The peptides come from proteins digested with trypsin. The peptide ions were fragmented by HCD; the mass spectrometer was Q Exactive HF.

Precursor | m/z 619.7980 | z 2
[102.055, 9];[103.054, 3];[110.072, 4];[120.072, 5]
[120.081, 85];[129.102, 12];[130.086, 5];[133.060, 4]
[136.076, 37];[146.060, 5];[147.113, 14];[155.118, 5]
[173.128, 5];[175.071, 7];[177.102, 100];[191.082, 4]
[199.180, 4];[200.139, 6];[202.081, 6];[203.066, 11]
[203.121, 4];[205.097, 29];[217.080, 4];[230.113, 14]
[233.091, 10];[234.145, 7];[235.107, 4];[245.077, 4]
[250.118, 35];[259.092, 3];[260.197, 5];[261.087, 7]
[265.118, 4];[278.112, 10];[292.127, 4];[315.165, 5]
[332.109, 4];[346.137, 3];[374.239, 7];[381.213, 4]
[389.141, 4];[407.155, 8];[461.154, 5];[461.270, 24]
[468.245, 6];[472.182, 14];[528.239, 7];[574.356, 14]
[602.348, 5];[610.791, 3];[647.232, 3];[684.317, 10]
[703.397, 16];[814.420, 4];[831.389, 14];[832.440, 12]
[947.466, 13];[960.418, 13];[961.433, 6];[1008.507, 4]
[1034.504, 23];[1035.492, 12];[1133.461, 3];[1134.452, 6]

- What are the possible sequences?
  1) GFSDEEISNLK (99%)

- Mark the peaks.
  147.113 = y1, 260.197 = y2, 374.239 = y3, 461.270 = y4, 574.356 = y5, 703.397 = y6, 832.440 = y7, 947.466 = y8, 1034.504 = y9, 205.097 = b2, 292.127 = b3, 407.155 = b4, 129.102 = y1-H2O, 130.086 = y1-NH3, 389.141 = b4-H2O, 647.232 = b6-H2O, 177.102 = a2, 610.791 = precursor-H2O^2+, 175.071 = internal-SD-CO, 202.081 = internal-SN, 203.066 = internal-SD, 217.080 = internal-DE-CO, 235.107 = internal-FS, 245.077 = internal-DE, 259.092 = internal-EE, 315.165 = internal-ISN, 332.109 = internal-SDE, 461.154 = internal-SDEE, 102.055 = immonium E, 120.081 = immonium F
Looks chimeric with: NYEFSESFSK [z=2] - 234.145 = y2, 278.112 = b2, 381.213 = y3, 468.245 = y4, 684.317 = y6, 831.389 = y7